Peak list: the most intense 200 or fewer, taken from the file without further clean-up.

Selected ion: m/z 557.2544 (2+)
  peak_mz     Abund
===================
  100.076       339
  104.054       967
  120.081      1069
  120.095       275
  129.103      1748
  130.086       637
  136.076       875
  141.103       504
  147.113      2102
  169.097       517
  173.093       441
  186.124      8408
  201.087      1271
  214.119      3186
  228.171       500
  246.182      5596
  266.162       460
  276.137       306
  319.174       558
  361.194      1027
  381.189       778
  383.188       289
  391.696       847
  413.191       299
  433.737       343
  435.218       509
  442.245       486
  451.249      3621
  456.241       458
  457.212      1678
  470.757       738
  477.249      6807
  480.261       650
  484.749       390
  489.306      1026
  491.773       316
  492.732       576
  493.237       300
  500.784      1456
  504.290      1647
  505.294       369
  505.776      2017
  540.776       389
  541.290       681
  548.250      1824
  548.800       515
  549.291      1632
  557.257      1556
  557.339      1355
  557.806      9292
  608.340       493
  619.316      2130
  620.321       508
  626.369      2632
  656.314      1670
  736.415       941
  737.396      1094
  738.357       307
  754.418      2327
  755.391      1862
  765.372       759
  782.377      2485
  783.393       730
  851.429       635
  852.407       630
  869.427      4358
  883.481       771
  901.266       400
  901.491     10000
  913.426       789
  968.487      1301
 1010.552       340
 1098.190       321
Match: EAMYDGKSGR (prob. 99%)
PTMs: none
Monoisotopic mass: 1112.4921 Da
Precursor error: +2.0 ppm
Share of listed intensity explained: 17%
Bond coverage: 6 of 9
Species: Methanococcus maripaludis
Order not shown by the fragments: G6-K7, S8-R10
What each peak is: imm M (104.054) | imm Y (136.076) | a2 (173.093) | b2 (201.087) | y3 (319.174) | y7^2 (391.696) | y8^2 (457.212) | y9^2 (492.732) | y9^2 13C (493.237) | y5 (504.290) | y5 13C (505.294) | precursor-18^2 (548.250) | precursor^2 (557.257) | y6 (619.316) | y6 13C (620.321) | y7 (782.377) | y8 (913.426)
Probably co-isolated: NVFQHKDVK (2+, m/z 557.80): y1 (147.113) | b2 (214.119) | y2 (246.182) | y4 (489.306) | y6 (754.418) | b7 (869.427) | y7 (901.491)

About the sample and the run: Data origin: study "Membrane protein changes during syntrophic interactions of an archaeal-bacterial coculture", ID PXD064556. Organisms in this study: Nitratidesulfovibrio vulgaris str. Hildenborough and Methanococcus maripaludis S2. The peptides come from proteins digested with trypsin. Spectra were acquired by HCD fragmentation; the instrument was Orbitrap Exploris 480.